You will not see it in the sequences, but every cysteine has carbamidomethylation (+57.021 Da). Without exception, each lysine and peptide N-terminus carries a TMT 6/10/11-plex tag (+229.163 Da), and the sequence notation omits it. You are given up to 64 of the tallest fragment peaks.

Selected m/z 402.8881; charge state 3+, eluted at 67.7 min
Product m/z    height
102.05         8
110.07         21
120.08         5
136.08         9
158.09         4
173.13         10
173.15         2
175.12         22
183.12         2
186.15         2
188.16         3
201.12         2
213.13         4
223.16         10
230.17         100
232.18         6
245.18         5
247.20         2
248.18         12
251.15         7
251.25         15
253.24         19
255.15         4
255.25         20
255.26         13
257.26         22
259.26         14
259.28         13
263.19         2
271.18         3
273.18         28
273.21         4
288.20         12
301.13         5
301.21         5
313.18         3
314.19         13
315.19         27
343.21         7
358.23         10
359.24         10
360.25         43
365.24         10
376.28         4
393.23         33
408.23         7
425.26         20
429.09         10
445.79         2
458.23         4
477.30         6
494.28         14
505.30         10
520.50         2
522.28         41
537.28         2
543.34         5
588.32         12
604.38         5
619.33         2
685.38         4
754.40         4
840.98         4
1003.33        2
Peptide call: YEPYHIR
Probability correct: 99%
Lower-ranked matches: none
Molecular formula: C54[13C]4H84N13[15N]O14
Monoisotopic mass: 1205.6396 Da
Error: +2.4 ppm
Explained intensity: 45%
Identified fragments: 175.12 [y1], 288.20 [y2], 425.26 [y3], 213.13 [y3++], 588.32 [y4], 685.38 [y5], 393.23 [b1], 522.28 [b2], 619.33 [b3], 158.09 [y1-NH3], 271.18 [y2-NH3], 408.23 [y3-NH3], 365.24 [a1], 494.28 [a2], 102.05 [immonium E], 110.07 [immonium H], 136.08 [immonium Y], 230.17 [intact tag]

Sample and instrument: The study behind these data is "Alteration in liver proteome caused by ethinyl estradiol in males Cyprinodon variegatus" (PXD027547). The sample comes from Cyprinodon variegatus. Sample conditions: run type: fraction series; material: liver; sex: male; TMT mix: 5 ethinyl estradiol 100 ng/L pools and 5 solvent control (DMSO) pools; time: 7 days exposure. The protein sample was treated with trypsin for digestion. The peptides were measured on LTQ Orbitrap Elite.